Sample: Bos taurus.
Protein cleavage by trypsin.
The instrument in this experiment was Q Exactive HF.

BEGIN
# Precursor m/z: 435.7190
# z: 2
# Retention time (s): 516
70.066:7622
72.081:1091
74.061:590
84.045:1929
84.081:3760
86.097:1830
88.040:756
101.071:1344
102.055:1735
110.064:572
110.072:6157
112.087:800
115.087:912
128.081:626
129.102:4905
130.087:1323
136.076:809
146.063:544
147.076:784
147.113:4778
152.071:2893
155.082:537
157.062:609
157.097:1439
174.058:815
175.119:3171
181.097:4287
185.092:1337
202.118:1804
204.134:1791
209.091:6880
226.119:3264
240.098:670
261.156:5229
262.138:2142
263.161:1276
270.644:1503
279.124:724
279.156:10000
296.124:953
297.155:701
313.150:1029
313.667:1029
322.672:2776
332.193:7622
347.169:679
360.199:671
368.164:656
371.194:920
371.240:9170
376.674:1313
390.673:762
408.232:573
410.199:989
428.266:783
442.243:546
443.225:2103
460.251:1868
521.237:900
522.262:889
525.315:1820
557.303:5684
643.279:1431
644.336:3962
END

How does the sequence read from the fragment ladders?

Converting the precursor at m/z 435.7190 (2+) to neutral mass gives 869.423 Da.

With water plus a proton (19.018) as the starting point, the y ladder from the C-terminus reads:
y1 147.113: +128.095 = K
y2 204.134: +57.021 = G
y3 261.156: +57.022 = G
y4 332.193: +71.037 = A
y5 460.251: +128.058 = Q
y6 557.303: +97.052 = P
y7 644.336: +87.033 = S
MH+ minus the last y ion: 226.09 = a gap (could be E + P, in either order)

From these steps alone: {226.09}SPQAGGK.

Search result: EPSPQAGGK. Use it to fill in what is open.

The gap of 226.09 is EP, calculated 226.095.
Peptide mass: 869.424 Da (calculated).

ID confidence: almost certain
Annotation:
| m/z | ion |
|---|---|
| 147.113 | y1 |
| 204.134 | y2 |
| 261.156 | y3 |
| 332.193 | y4 |
| 460.251 | y5 |
| 557.303 | y6 |
| 279.156 | y6 2+ |
| 644.336 | y7 |
| 322.672 | y7 2+ |
| 371.194 | y8 2+ |
| 129.102 | y1-H2O |
| 130.087 | y1-NH3 |
| 443.225 | y5-NH3 |
| 270.644 | y6-NH3 2+ |
| 313.667 | y7-H2O 2+ |
| 209.091 | b2-H2O |
| 296.124 | b3-H2O |
| 521.237 | b5-H2O |
| 102.055 | a1 |
| 157.097 | int(PS-CO) |
| 185.092 | int(PS) |
| 226.119 | int(PQ) |
| 297.155 | int(PQA) |
| 313.150 | int(SPQ) |
| 70.066 | Imm-P |
| 84.045 | Imm-E-H2O |
| 84.081 | Imm-K-NH3 |
| 101.071 | Imm-Q |